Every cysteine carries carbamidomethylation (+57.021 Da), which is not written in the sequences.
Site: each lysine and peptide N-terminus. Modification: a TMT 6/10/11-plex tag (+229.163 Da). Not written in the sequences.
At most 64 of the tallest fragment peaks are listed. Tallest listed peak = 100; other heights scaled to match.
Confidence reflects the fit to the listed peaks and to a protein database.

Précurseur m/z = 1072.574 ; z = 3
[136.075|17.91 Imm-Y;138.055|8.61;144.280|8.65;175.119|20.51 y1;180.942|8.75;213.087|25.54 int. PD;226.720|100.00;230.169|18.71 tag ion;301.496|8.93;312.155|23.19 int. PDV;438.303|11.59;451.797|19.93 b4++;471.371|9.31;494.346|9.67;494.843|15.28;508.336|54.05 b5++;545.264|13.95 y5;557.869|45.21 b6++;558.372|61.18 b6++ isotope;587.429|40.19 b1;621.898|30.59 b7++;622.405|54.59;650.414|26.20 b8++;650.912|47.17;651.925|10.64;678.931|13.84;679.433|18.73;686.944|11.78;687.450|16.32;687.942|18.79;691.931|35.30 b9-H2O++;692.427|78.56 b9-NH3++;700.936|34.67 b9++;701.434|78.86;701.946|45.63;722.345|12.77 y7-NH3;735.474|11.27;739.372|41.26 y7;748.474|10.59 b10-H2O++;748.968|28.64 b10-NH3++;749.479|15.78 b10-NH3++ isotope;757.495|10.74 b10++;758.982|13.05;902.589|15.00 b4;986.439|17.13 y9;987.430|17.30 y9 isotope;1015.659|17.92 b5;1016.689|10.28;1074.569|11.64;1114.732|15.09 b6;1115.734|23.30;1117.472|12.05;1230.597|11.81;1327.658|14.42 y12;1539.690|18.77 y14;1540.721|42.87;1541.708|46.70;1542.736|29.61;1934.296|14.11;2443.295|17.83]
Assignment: KPAFLVQGTLYPDVIESCPPPGTDR
Est. probability: 99%
Modifications: only the fixed ones | Chemical formula: C140[13C]8H233N33[15N]2O42S | Monoisotopic mass: 3214.7102 Da | Bond coverage: 14 of 24 | Observed mass: 3214.700 Da

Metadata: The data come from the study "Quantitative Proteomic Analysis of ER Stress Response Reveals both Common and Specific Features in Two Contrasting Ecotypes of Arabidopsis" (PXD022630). The biological material was derived from Arabidopsis thaliana. Conditions of this sample: material: whole seedlings. Digestion protease: trypsin. Acquired on Q Exactive with HCD.